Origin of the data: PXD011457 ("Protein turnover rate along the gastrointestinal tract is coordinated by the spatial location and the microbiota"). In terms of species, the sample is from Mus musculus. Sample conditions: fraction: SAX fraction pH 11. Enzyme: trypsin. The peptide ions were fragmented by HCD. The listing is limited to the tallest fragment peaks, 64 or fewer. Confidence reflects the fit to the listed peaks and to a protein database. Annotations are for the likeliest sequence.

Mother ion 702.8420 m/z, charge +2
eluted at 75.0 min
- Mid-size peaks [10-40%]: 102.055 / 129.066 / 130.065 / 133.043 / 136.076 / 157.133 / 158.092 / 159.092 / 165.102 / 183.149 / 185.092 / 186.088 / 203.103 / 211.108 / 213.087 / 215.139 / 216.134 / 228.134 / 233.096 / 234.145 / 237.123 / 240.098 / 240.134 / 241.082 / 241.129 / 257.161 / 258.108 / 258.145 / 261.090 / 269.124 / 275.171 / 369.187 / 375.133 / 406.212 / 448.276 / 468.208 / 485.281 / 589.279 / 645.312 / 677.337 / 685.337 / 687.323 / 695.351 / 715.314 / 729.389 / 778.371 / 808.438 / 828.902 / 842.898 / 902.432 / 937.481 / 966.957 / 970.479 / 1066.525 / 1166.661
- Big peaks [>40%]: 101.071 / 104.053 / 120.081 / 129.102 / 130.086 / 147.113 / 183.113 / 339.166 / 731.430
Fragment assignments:
147.113: y(1)
234.145: y(2)
695.351: y(6)
808.438: y(7)
937.481: y(8)
1066.525: y(9)
211.108: b(2)
339.166: b(3)
468.208: b(4)
129.102: y(1)-H2O
130.086: y(1)-NH3
216.134: y(2)-H2O
677.337: y(6)-H2O
589.279: y(10)-NH3++
183.113: a(2)
101.071: Imm-Q
102.055: Imm-E
104.053: Imm-M
Peptide candidates:
1) [Gln->pyro-Glu]-QVQEEISRMSSK (firm, 99%)
Modifications: cyclisation to pyroglutamate on the N-terminus
Precursor error: -1.4 ppm
Backbone bonds with an ion: 7 of 11
Observed mass: 1403.669 Da
Stretches of unproven order: Q1-V2, S7-S10